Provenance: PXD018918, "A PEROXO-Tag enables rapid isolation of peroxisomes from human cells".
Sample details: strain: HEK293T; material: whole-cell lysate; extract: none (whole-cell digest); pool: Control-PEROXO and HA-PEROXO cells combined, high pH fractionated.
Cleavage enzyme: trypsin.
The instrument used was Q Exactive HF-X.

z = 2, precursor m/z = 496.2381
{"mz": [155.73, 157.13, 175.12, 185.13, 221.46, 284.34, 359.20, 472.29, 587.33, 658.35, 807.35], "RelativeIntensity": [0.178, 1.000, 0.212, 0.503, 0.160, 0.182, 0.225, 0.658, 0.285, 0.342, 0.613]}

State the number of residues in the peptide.
It has 9 residues.

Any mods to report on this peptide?
Yes, list methylthio (MMTS) blocking on C3.

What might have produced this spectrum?
ALC[Methylthio]ADLSPR (confidence 0.99)

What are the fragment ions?
mz,ion
157.13,a2+
472.29,y4+
807.35,y7+
185.13,b2+
658.35,y6+
359.20,y3+
175.12,y1+

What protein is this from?
Xaa-Pro aminopeptidase 1 (XPNPEP1, Q9NQW7), residues 277 to 285.